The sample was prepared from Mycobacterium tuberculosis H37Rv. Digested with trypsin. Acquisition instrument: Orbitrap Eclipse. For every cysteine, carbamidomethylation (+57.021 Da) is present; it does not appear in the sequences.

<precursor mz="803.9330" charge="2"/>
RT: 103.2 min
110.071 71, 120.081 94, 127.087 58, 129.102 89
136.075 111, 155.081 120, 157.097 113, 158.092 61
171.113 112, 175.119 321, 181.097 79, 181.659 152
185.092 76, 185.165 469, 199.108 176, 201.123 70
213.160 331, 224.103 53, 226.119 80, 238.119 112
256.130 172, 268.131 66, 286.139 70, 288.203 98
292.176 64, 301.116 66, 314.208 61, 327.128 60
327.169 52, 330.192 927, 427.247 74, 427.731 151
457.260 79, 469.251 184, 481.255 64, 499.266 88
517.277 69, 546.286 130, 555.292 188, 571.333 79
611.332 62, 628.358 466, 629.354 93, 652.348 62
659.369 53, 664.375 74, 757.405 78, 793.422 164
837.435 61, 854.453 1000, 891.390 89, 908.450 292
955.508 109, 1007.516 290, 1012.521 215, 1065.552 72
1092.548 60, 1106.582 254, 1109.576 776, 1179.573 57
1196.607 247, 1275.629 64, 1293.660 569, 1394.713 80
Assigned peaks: 175.119 -> y1, 288.203 -> y2, 571.333 -> y4, 628.358 -> y5, 757.405 -> y6, 854.453 -> y7, 427.731 -> y7^2+, 955.508 -> y8, 1012.521 -> y9, 1109.576 -> y10, 555.292 -> y10^2+, 1196.607 -> y11, 1293.660 -> y12, 1394.713 -> y13, 213.160 -> b2, 314.208 -> b3, 158.092 -> y1-NH3, 457.260 -> y3-NH3, 611.332 -> y5-NH3, 837.435 -> y7-NH3, 469.251 -> y8-H2O^2+, 1092.548 -> y10-NH3, 546.286 -> y10-H2O^2+, 1179.573 -> y11-NH3, 185.165 -> a2, 127.087 -> int. PG-CO, 155.081 -> int. PG, 157.097 -> int. PS-CO, 171.113 -> int. TP-CO, 181.097 -> int. TP-H2O, 185.092 -> int. PS, 199.108 -> int. TP, 201.123 -> int. VT, 238.119 -> int. PGT-H2O, 256.130 -> int. PGT, 268.131 -> int. TPS-H2O, 286.139 -> int. TPS
Leading candidate: IVTPSPGTPEGPWLR
P(correct): 99%
PTMs: none
Chemical formula: C74H115N19O21
Intensity explained: 66%
Bonds covered: 12 of 14
Source protein: Long-chain-fatty-acid--AMP ligase FadD28 (fadD28, P9WQ59)
Species: Mycobacterium tuberculosis
Likely co-fragmented peptide: DGQPTQGGYSEAIVVDENYVLR [z=3] - 301.116 -> b3, 664.375 -> y5, 793.422 -> y6, 908.450 -> y7, 1007.516 -> y8, 1106.582 -> y9